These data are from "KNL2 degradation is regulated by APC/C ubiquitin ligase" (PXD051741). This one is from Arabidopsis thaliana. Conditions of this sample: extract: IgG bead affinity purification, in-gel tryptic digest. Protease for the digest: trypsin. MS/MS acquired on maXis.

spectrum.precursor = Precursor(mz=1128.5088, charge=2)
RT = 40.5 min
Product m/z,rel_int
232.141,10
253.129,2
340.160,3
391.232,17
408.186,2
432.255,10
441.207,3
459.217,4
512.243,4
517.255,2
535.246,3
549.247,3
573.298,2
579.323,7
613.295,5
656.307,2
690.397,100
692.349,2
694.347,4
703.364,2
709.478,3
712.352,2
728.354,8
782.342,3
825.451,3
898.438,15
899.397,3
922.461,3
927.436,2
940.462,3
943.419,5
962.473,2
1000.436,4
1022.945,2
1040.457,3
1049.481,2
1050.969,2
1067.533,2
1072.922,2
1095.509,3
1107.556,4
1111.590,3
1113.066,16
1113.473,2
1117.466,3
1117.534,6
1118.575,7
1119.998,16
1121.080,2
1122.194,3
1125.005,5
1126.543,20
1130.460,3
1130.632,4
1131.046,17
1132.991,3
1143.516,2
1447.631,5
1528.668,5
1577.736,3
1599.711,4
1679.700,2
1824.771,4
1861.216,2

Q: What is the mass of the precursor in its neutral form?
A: A neutral mass of 2255.003 Da follows from (m/z − 1.00728) × 2.

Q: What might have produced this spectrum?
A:
1. ASVNSPTASQM(ox)DELDDFSIGR, probability 0.99

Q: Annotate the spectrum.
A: precursor-NH3++ = 1119.998, y2 = 232.141, y4 = 432.255, b8 = 728.354, y5 = 579.323, y13 = 1528.668, b14 = 1447.631, y6 = 694.347, b5 = 459.217, y14 = 1599.711, b17 = 1824.771, y8 = 922.461, y16++ = 899.397, y19-H2O++ = 1040.457, b5-H2O = 441.207, y19++ = 1049.481

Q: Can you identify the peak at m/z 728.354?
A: Peak m/z 728.354 -> b8: the first 8 residues (ASVNSPTA), charge 1+.

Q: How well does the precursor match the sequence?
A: Calculation gives m/z 1128.5079, hence an error of +0.8 ppm.

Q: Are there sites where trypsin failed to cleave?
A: None were missed.